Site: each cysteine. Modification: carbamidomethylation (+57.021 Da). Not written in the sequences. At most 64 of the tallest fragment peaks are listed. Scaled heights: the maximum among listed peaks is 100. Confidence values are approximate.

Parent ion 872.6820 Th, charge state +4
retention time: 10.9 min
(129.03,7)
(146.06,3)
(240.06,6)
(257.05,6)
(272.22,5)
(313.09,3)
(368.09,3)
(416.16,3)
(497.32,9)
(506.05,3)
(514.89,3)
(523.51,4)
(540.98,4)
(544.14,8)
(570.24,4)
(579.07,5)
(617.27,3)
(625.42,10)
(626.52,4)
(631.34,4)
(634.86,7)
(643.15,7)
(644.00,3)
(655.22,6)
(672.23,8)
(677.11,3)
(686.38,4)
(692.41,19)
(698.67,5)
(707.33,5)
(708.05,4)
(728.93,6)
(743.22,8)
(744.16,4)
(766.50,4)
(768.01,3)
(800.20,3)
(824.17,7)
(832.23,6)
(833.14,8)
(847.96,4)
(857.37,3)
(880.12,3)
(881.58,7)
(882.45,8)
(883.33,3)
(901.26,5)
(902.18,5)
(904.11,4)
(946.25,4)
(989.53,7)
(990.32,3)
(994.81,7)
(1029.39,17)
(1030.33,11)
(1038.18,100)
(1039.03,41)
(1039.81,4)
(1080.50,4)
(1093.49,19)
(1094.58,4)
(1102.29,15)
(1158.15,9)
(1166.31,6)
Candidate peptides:
* N(deam)GDKQQAGTQQQQPSQVQQQQAAQQQQPKPR [0.95]
Modifications: deamidation on N1
Formula: C141H231N51O53
Error: +1.2 ppm
Matched intensity: 56%
Source protein: Fragile X messenger ribonucleoprotein 1 homolog (Fmr1, Q9NFU0)
Species: Drosophila melanogaster
Measured neutral mass: 3486.699 Da
Order taken from the database: N1-K4, S15-Q16, V17-A22, A23-Q24, P28-K29, P30-R31
Assigned peaks: 272.22 y2, 313.09 y5++, 416.16 b4, 497.32 y4, 544.14 b5, 625.42 y5, 626.52 y5 isotope, 655.22 b6-NH3, 672.23 b6, 692.41 y18+++, 707.33 b13++, 743.22 b7, 744.16 b7 isotope, 800.20 b8, 881.58 y7, 882.45 y15++, 901.26 b9, 989.53 y17++, 1029.39 b10, 1030.33 b10 isotope, 1038.18 y18++, 1080.50 y9, 1093.49 y19-NH3++ or y19-H2O++, 1102.29 y19++

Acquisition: Species listed for the study: Drosophila melanogaster and Homo sapiens. The digest was prepared with trypsin. Acquired on Orbitrap Fusion. Fragment tolerance: 0.5 m/z.